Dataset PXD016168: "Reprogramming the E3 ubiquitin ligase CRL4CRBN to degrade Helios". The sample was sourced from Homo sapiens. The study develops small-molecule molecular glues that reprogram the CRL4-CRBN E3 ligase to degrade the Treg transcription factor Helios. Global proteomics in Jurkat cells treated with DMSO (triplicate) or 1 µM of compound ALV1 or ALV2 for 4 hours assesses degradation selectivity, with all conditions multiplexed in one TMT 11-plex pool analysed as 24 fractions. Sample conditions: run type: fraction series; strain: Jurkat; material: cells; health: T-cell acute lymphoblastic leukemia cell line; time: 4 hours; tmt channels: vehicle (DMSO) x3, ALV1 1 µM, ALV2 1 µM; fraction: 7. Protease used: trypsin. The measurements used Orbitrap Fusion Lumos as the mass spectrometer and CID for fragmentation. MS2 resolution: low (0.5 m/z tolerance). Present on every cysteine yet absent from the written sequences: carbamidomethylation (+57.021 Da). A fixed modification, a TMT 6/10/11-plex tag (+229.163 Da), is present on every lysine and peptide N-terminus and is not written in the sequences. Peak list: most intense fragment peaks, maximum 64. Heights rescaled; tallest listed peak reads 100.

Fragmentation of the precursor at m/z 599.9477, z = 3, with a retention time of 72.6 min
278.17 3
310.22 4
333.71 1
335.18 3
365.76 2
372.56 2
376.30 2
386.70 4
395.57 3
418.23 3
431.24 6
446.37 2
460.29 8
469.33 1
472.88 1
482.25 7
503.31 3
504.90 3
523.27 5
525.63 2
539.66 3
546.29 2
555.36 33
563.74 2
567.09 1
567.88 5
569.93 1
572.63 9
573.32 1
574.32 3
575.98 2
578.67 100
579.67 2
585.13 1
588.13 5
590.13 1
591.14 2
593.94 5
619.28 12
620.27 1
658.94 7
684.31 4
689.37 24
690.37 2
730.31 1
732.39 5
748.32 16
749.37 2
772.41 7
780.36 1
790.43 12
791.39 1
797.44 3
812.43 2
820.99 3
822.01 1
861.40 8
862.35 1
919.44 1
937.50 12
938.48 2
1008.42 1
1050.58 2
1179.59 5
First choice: AAMADTFLEHM(+15.99)CR
Probability: 99%
Could also be: none
Modified residues: oxidation on M11 | Theoretical neutral mass: 1796.8211 Da | Cleavages seen: 10 of 12 | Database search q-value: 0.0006 | Protein: Pyruvate kinase PKM (PKM, P14618) | Protein positions: 20-32 | Measured neutral mass: 1796.821 Da | Cleavage: one end was not made by the enzyme
Peak labels:
  310.22 y4++
  335.18 y2
  386.70 b6-H2O++
  431.24 y6++
  460.29 b7-H2O++
  482.25 y3
  503.31 b3
  504.90 y7++
  555.36 y8++
  574.32 b4
  619.28 y4
  620.27 y4 13C
  658.94 b10++
  689.37 b5
  690.37 b5 13C
  732.39 b11++
  748.32 y5
  772.41 b6-H2O
  790.43 b6
  791.39 b6 13C
  812.43 b12++
  861.40 y6
  862.35 y6 13C
  937.50 b7
  938.48 b7 13C
  1008.42 y7
  1050.58 b8
  1179.59 b9